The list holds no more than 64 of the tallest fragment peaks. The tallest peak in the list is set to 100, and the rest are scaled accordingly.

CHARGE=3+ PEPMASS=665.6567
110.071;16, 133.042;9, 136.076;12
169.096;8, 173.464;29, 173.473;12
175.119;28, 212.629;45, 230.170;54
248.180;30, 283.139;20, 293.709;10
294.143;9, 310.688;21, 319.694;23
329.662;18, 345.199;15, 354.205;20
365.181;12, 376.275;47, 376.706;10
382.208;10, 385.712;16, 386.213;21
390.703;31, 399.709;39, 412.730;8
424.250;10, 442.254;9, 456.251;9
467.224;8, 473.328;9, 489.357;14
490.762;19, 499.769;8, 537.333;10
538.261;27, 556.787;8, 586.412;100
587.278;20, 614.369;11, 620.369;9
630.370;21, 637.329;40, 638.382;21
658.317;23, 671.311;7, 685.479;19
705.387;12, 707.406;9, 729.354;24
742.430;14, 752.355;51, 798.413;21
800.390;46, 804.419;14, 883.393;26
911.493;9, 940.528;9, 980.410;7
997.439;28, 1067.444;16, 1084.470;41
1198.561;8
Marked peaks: 175.119 = y1 +R; 467.224 = y3 +YE; 538.261 = y4 +A; 637.329 = y5 +V; 752.355 = y6 +D; 883.393 = y7 +M; 997.439 = y8 +N; 1084.470 = y9 +S; 424.250 = b1 +(tmt)-H(cam); 212.629 = b1^2; 537.333 = b2 +L; 638.382 = b3 +T; 319.694 = b3^2; 798.413 = b4 +C(cam); 399.709 = b4^2; 911.493 = b5 +L; 456.251 = b5^2; 499.769 = b6^2 +S; 556.787 = b7^2 +N; 729.354 = b10^2 +MDV; 980.410 = y8-17; 1067.444 = y9-17; 620.369 = b3-18; 310.688 = b3-18^2; 390.703 = b4-18^2; 490.762 = b6-18^2; 671.311 = b9-17^2; 110.071 = imm. H; 133.042 = imm. C(cam); 136.076 = imm. Y; 230.170 = cleaved tag
Candidate: (tmt)-H(cam)LTC(cam)LSNMDVAYER
Assignment confidence: 90%
PTMs: a TMT 6/10/11-plex tag on the N-terminus, carbamidomethylation on H1 and carbamidomethylation on C4 | Mass error: -3.5 ppm | Share of listed intensity explained: 52% | Bonds covered: 12 of 13 | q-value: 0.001 | Source protein: Aminopeptidase (CTHT_0067310, G0SGR7) | Position in protein: 178-191 | Species: Chaetomium thermophilum | Measured neutral mass: 1993.948 Da

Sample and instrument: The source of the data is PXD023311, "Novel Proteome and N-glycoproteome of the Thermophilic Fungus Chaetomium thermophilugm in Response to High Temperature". Source species: Thermochaetoides thermophila. Sample conditions: strain: CGMCC 3.17990; material: mycelium; medium: CCM medium; time: 3 days growth; temperature: 30, 50 and 55 °C mixed in one TMT set; fraction: 1. The protein sample was treated with trypsin for digestion. Fragment spectra were generated by HCD and measured on Q Exactive Plus.